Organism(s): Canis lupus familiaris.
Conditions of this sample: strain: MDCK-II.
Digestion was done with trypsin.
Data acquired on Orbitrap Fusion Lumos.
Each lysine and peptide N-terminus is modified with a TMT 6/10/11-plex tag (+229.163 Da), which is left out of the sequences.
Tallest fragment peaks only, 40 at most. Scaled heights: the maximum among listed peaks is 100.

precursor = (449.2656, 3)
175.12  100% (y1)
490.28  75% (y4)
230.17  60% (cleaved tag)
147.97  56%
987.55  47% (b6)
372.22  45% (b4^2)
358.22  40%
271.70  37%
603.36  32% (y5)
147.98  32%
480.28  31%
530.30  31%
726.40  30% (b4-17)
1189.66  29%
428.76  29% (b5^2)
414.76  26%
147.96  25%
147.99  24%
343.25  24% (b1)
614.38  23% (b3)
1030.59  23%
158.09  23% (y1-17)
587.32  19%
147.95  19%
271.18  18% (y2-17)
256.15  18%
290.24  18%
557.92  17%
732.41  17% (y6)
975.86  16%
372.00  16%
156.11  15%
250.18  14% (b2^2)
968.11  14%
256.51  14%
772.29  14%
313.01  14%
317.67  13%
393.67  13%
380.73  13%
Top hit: LRDEIMALR
Certainty: 99%
Also possible: none found
Elemental formula: C55[13C]4H105N16[15N]O16S
Calculated mass: 1344.7750 Da
Error: -0.1 ppm
Matched intensity: 48%
From protein: Dystonin (DST, A0A8C0N4J9)
Species: Canis lupus
Order taken from the database: A7-L8